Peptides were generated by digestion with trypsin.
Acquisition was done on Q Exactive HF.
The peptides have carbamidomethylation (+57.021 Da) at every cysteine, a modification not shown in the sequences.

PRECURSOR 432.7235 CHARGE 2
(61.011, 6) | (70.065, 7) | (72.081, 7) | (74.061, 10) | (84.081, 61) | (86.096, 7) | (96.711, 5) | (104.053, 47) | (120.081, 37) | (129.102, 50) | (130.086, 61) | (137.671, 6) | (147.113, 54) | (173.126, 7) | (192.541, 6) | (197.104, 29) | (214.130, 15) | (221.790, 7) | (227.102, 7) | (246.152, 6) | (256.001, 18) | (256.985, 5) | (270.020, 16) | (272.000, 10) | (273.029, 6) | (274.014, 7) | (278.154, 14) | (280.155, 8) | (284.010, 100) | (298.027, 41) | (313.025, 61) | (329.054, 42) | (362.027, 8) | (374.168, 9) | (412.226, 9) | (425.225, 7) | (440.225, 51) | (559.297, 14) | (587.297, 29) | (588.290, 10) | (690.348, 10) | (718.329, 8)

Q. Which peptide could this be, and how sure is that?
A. GRPEFMK, probability 0.95

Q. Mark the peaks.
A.
* 70.065 = Imm-P
* 84.081 = Imm-K-NH3
* 104.053 = Imm-M
* 120.081 = Imm-F
* 129.102 = y1-H2O
* 130.086 = y1-NH3
* 147.113 = y1
* 197.104 = b2-NH3
* 214.130 = b2
* 278.154 = y2
* 425.225 = y3
* 440.225 = b4
* 559.297 = a5
* 587.297 = b5
* 718.329 = b6

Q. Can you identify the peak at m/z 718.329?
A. m/z 718.329 is assigned as b6, that is, the first 6 residues (GRPEFM), charge 1+.

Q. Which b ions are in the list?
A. b2, b4, b5 and b6.

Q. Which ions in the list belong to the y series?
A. y1, y2 and y3.

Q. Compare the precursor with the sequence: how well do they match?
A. A theoretical m/z of 432.7235 puts the error at +0.1 ppm.